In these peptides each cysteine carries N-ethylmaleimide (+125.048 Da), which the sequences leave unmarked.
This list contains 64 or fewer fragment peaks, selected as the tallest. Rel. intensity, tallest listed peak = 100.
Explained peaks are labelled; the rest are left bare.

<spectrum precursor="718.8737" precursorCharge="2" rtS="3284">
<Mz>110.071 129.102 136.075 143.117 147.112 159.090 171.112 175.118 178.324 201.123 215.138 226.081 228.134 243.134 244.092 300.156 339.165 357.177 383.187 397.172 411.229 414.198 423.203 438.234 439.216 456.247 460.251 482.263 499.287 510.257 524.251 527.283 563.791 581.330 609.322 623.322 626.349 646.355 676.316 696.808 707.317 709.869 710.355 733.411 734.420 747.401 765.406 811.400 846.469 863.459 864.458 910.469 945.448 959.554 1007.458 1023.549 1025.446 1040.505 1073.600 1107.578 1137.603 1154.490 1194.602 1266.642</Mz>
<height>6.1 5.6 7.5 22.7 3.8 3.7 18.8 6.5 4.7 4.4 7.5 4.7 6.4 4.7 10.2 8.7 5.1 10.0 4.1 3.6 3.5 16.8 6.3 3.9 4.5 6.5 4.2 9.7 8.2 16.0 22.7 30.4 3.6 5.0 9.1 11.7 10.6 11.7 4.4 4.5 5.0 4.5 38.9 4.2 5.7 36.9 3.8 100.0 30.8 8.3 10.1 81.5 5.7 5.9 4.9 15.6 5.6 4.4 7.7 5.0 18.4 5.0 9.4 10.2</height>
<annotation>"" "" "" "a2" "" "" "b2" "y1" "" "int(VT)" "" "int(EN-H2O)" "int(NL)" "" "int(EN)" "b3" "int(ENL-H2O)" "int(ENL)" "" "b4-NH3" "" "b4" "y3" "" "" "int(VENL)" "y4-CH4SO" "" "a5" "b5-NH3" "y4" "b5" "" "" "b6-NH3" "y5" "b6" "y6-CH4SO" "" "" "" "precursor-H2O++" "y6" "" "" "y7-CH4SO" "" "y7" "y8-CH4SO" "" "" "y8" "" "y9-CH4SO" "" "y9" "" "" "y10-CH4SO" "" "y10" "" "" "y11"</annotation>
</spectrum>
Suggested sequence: AVENLVTSVTTM(ox)R [almost certain, 99%]
PTMs: oxidation on M12
Chemical formula: C59H105N17O22S
Calculated mass: 1435.7341 Da
Precursor error: -0.9 ppm
Cleavages seen: 10 of 12
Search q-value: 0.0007

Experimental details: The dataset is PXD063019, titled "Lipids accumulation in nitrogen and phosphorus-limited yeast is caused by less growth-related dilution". Organisms in this study: Yarrowia lipolytica and Rhodotorula toruloides. Conditions of this sample: strain: IFO0880; material: cells; method: label-free data-dependent acquisition, Orbitrap Fusion Lumos. Peptides were produced with trypsin as the protease. Method used for fragmentation: HCD.